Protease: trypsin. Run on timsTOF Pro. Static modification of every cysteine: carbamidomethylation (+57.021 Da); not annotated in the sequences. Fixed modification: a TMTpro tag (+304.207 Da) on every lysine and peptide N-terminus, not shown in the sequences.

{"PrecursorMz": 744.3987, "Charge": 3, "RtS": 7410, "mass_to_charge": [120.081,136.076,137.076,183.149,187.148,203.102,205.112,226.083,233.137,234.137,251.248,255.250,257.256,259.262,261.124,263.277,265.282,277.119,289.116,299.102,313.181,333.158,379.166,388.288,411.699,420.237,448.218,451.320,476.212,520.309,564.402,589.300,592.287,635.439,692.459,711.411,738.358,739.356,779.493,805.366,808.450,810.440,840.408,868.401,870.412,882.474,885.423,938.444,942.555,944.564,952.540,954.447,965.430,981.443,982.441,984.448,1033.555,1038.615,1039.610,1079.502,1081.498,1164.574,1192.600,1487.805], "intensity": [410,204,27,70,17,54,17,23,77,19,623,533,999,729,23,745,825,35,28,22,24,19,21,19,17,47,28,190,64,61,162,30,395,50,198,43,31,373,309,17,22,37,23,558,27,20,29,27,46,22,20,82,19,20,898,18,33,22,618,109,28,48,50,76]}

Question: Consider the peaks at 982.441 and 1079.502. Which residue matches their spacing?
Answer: The step is 97.061; proline (P) has residue mass 97.053 and matches it.

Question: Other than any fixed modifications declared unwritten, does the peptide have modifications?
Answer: Negative.

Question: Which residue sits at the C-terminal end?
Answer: Lysine (K)

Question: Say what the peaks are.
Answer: 451.320 y1 +K | 564.402 y2 +I | 635.439 y3 +A | 692.459 y4 +G | 779.493 y5 +S | 942.555 y6 +Y | 1039.610 y7 +P | 520.309 y7²⁺ | 420.237 b1 +D | 592.287 b3 +GD | 739.356 b4 +F | 868.401 b5 +E | 982.441 b6 +N | 1079.502 b7 +P | 840.408 a5 | 954.447 a6 | 261.124 int(PY) | 277.119 int(FE) | 476.212 int(PYSGA) | 589.300 int(PYSGAI) | 120.081 imm. F | 136.076 imm. Y

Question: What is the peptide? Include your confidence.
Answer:
1. DGDFENPIPYSGAIK | firm

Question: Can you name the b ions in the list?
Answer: b1, b3, b4, b5, b6 and b7.

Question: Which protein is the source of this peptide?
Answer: Endoplasmic reticulum resident protein 29 (Erp29, G3H284), residues 123 to 137.

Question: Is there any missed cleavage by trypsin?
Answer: No site was missed.

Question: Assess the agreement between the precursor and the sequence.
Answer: Expected m/z 744.3995; deviation -1.1 ppm.